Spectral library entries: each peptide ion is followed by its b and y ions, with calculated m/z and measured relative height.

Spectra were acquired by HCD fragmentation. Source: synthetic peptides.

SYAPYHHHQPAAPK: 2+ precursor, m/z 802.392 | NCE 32
147.113	13	y1
244.166	100	y2
251.103	27	b2
315.203	21	y3
322.140	8	b3
419.193	3	b4
443.238	3	y8++
483.293	46	y5
511.768	8	y9++
561.249	16	b9++
609.776	3	b10++
611.351	7	y6
641.826	48	y11++
645.294	19	b11++
677.344	16	y12++
680.813	24	b12++
719.315	7	b6
748.410	14	y7
856.374	15	b7
885.469	18	y8
993.433	14	b8
1022.528	10	y9
1121.491	30	b9
1282.644	9	y11
1289.581	7	b11
1360.618	21	b12

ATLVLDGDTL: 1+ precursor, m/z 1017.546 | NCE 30
173.092	5	b2
233.150	13	y2
286.176	57	b3
385.245	100	b4
498.329	12	b5
520.225	7	y5
613.356	7	b6
633.309	22	y6
732.377	7	y7

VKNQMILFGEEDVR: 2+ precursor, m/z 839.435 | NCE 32
175.119	23	y1
228.171	22	b2
274.187	84	y2
342.214	13	b3
389.214	10	y3
470.272	3	b4
518.257	8	y4
601.313	9	b5
647.299	3	y5
704.321	52	y6
714.397	14	b6
789.901	20	y13++
827.481	4	b7
851.389	64	y7
964.473	100	y8
974.549	3	b8
1077.557	72	y9
1208.598	38	y10
1336.657	24	y11
1450.699	38	y12

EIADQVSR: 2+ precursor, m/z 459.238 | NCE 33
175.119	10	y1
243.134	8	b2
262.151	21	y2
361.219	24	y3
489.278	45	y4
604.305	39	y5
675.342	100	y6
788.426	3	y7

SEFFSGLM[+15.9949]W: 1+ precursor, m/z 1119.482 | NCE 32
205.097	3	y1
217.082	41	b2
352.133	100	y2
364.150	45	b3
465.217	13	y3
511.219	7	b4
522.238	3	y4
598.251	2	b5
609.270	9	y5
655.272	9	b6
756.339	3	y6
768.356	9	b7
915.392	1	b8

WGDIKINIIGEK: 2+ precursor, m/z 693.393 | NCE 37
147.113	71	y1
244.108	12	b2
276.155	14	y2
333.177	100	y3
359.135	86	b3
414.224	5	b7++
446.261	56	y4
457.787	16	y8++
472.219	11	b4
514.329	8	y9++
527.308	13	b9++
559.345	18	y5
600.353	14	y11++
673.388	47	y6
713.398	10	b6
786.472	71	y7
827.441	20	b7
914.567	45	y8
940.525	18	b8
1027.651	12	y9
1053.609	6	b9
1142.678	4	y10
1199.699	15	y11